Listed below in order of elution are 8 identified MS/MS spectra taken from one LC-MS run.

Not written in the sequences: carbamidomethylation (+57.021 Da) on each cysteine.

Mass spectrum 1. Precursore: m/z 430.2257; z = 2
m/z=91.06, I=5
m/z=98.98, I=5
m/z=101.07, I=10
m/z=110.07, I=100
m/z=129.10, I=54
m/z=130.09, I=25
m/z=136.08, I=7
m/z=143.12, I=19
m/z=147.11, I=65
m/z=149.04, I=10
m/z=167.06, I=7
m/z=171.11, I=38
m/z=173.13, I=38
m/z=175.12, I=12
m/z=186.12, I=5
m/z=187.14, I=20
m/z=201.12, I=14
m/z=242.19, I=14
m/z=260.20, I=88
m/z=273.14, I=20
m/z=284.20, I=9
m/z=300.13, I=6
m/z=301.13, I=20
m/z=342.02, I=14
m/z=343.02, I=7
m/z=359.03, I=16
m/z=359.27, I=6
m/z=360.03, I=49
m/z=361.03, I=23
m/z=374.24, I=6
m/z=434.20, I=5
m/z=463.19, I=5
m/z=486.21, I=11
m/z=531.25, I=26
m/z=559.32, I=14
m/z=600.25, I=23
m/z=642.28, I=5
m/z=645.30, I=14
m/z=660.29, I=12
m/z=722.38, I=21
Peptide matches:
- HYGQNLK (near certain)
Modifications: none
Explained intensity: 57%
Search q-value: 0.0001
Observed mass: 858.437 Da
Fragment matches: 101.07 (imm(Q)) | 110.07 (imm(H)) | 129.10 (y1-H2O) | 130.09 (y1-NH3) | 136.08 (imm(Y)) | 147.11 (y1) | 242.19 (y2-H2O) | 260.20 (y2) | 273.14 (a2) | 300.13 (internal GQN) | 301.13 (b2) | 374.24 (y3) | 486.21 (b4) | 559.32 (y5) | 600.25 (b5) | 722.38 (y6)

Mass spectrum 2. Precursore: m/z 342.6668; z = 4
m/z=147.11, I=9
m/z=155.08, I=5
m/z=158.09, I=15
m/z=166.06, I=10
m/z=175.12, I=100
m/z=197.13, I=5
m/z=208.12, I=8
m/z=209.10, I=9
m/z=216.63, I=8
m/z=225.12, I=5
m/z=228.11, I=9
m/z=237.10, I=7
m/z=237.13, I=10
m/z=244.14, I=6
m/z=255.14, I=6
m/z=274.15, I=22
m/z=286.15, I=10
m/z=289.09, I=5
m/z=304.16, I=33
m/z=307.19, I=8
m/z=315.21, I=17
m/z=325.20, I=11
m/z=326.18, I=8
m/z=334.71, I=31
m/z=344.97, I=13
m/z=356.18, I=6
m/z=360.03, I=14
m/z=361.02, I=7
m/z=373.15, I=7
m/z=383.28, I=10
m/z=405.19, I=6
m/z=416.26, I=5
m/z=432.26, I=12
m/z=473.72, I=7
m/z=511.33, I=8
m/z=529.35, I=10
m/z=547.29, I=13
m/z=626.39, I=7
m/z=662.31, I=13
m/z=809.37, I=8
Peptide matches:
- NAHVHFDDKER (near certain)
Modifications: none
Explained intensity: 54%
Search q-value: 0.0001
Observed mass: 1366.638 Da
Fragment matches: 158.09 (a2) | 175.12 (y1) | 208.12 (y3-NH3²⁺) | 209.10 (internal AH) | 216.63 (y3²⁺) | 237.13 (internal HV) | 274.15 (y4²⁺) | 286.15 (y2-H2O) | 304.16 (y2) | 405.19 (y6²⁺) | 432.26 (y3) | 473.72 (y7²⁺) | 547.29 (y4) | 662.31 (y5) | 809.37 (y6)

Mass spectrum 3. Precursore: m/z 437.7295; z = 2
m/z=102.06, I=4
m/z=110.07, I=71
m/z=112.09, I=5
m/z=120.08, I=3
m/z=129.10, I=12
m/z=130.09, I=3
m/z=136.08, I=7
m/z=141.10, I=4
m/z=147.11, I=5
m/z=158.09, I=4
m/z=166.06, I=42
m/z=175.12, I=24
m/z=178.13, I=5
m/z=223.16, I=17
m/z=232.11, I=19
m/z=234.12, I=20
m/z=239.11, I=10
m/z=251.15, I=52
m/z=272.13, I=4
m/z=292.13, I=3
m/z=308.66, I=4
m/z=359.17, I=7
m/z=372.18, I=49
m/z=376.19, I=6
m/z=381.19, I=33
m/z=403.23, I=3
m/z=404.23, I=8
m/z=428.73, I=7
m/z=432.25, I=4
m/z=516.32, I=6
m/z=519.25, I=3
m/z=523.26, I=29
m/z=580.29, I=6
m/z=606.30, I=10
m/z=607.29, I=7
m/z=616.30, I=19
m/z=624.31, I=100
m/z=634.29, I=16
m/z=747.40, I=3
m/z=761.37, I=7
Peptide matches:
- IHTFSNR (near certain)
Modifications: none
Explained intensity: 69%
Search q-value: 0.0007
Observed mass: 873.444 Da
Fragment matches: 110.07 (imm(H)) | 112.09 (imm(R-NH3)) | 120.08 (imm(F)) | 158.09 (y1-NH3) | 175.12 (y1) | 223.16 (a2) | 239.11 (internal HT) | 251.15 (b2) | 272.13 (y2-NH3) | 359.17 (y3-NH3) | 372.18 (y6-H2O²⁺) | 376.19 (y3) | 381.19 (y6²⁺) | 428.73 (precursor-H2O²⁺) | 523.26 (y4) | 606.30 (y5-H2O) | 624.31 (y5) | 761.37 (y6)

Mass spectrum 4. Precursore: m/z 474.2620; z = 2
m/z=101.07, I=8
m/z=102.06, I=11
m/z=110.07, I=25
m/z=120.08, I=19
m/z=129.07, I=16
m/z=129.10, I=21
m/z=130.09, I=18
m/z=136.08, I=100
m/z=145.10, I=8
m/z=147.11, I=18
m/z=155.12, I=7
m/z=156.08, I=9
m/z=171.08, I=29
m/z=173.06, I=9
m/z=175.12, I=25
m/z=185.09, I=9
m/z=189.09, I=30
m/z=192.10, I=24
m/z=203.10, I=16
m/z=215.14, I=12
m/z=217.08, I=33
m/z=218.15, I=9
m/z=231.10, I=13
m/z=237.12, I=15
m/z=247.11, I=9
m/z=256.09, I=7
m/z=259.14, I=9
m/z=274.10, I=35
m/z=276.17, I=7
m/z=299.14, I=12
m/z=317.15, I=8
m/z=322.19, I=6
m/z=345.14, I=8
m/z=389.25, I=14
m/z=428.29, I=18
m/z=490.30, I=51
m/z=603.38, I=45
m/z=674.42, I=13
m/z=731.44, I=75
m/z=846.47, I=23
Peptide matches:
- TDGALTITR (near certain)
Modifications: none
Explained intensity: 52%
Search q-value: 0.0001
Organism: Bombyx mori
Observed mass: 946.509 Da
Fragment matches: 101.07 (internal GA-CO) | 129.07 (internal GA) | 173.06 (internal DG) | 175.12 (y1) | 189.09 (a2) | 215.14 (internal LT) | 217.08 (b2) | 256.09 (b3-H2O) | 259.14 (y2-NH3) | 274.10 (b3) | 276.17 (y2) | 317.15 (a4) | 345.14 (b4) | 389.25 (y3) | 490.30 (y4) | 603.38 (y5) | 674.42 (y6) | 731.44 (y7) | 846.47 (y8)

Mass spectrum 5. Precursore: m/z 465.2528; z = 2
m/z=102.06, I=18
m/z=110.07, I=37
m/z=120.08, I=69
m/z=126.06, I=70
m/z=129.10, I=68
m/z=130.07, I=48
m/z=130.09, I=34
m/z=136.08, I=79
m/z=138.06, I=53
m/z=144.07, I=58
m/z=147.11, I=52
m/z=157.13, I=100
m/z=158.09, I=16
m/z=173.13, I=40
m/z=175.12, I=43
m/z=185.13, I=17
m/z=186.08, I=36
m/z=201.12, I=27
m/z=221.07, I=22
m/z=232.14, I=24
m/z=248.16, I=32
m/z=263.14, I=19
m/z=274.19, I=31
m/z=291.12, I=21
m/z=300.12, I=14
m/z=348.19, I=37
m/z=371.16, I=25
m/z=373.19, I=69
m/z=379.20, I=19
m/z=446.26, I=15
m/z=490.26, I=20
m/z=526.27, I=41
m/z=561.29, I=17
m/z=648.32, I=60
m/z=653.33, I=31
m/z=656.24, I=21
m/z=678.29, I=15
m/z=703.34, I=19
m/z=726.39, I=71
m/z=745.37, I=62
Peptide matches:
- ALPSDALDK (near certain)
Modifications: none
Explained intensity: 34%
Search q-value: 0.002
Observed mass: 928.491 Da
Fragment matches: 129.10 (y1-H2O) | 130.09 (y1-NH3) | 147.11 (y1) | 157.13 (a2) | 185.13 (b2) | 300.12 (internal PSD) | 371.16 (internal PSDA) | 373.19 (y7²⁺) | 446.26 (y4) | 561.29 (y5) | 648.32 (y6) | 745.37 (y7)

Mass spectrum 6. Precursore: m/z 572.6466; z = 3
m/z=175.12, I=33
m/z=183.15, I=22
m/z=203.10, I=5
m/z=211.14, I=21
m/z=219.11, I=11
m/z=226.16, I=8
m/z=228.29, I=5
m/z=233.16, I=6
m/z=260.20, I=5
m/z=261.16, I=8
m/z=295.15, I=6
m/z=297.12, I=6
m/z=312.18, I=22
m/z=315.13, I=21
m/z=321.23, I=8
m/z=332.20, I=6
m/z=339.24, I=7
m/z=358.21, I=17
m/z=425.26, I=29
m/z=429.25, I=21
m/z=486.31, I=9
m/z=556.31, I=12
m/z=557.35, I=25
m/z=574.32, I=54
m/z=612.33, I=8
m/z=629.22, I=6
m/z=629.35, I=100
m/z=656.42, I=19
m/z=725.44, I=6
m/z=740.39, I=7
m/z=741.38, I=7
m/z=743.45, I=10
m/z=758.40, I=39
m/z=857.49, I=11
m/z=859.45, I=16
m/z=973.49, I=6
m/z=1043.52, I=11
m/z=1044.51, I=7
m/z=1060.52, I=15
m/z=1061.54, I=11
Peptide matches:
- KPLFAVSNTEGFLHR (near certain)
Modifications: none
Explained intensity: 77%
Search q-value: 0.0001
Observed mass: 1714.918 Da
Fragment matches: 175.12 (y1) | 183.15 (internal PL-CO) | 211.14 (internal PL) | 219.11 (internal FA) | 226.16 (b2) | 233.16 (internal LF-CO) | 261.16 (internal LF) | 295.15 (y2-NH3) | 312.18 (y2) | 321.23 (b3-H2O) | 332.20 (internal LFA) | 339.24 (b3) | 358.21 (internal PLF) | 425.26 (y3) | 429.25 (b8²⁺) | 486.31 (b4) | 557.35 (b5) | 612.33 (y5-NH3) | 629.35 (y5) | 656.42 (b6) | 725.44 (b7-H2O) | 740.39 (y6-H2O) | 743.45 (b7) | 758.40 (y6) | 857.49 (b8) | 859.45 (y7) | 973.49 (y8) | 1060.52 (y9)

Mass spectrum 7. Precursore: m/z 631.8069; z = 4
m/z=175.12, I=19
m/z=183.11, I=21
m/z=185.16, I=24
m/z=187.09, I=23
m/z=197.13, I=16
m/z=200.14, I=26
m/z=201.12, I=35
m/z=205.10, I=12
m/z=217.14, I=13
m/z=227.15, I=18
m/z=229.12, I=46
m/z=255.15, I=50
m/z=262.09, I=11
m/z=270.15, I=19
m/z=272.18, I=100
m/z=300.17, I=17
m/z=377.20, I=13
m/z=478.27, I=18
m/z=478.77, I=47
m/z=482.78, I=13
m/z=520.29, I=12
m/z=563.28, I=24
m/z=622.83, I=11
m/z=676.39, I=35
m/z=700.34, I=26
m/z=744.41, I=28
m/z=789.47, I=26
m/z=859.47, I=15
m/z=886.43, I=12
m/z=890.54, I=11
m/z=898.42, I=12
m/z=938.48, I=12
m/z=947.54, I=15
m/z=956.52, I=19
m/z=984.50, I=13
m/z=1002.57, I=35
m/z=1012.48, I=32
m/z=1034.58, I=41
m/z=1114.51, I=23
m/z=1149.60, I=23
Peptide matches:
- WIVEERPDATNVNNWHWTEK (very likely)
Modifications: none
Explained intensity: 22%
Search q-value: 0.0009
Organism: Bombyx mori
Observed mass: 2523.198 Da
Fragment matches: 272.18 (a2) | 300.17 (b2) | 377.20 (y3) | 563.28 (y4) | 700.34 (y5) | 886.43 (y6) | 1114.51 (y8)
Likely co-fragmented peptide: LDSGTITSDILK (2+), giving 229.12 (b2) | 676.39 (y6) | 789.47 (y7) | 947.54 (y9) | 1034.58 (y10) | 1149.60 (y11)

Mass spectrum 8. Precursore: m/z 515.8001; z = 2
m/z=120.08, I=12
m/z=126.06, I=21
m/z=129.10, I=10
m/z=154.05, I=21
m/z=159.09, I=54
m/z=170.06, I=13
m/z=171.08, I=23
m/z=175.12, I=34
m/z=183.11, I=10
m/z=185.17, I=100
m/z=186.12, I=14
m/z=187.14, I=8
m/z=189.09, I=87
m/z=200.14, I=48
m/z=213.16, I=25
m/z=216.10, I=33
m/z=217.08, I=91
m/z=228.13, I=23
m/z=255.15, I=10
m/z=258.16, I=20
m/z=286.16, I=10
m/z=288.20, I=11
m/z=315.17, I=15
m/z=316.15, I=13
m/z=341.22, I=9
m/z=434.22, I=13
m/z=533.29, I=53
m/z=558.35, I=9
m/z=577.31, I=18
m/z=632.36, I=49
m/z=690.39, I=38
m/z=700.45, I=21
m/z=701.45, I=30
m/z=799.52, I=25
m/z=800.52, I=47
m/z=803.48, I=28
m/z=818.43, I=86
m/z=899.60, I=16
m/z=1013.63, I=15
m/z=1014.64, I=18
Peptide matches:
- LVWVVCVR (very likely)
Modifications: only the fixed ones
Explained intensity: 35%
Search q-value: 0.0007
Observed mass: 1029.586 Da
Fragment matches: 159.09 (imm(W)) | 175.12 (y1) | 185.17 (a2) | 213.16 (b2) | 434.22 (y3) | 533.29 (y4) | 632.36 (y5) | 818.43 (y6)

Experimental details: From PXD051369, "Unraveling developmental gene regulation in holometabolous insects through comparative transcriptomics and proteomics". Organism(s): Bombyx mori. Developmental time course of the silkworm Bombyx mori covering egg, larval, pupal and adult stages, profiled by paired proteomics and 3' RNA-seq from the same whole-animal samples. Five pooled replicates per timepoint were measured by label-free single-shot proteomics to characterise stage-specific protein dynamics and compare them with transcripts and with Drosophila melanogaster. The sample: material: whole animal; time: egg, freshly laid (white); stage: egg. For digestion, trypsin was used. The mass spectrometer used was Orbitrap Exploris 480, with HCD as the fragmentation method.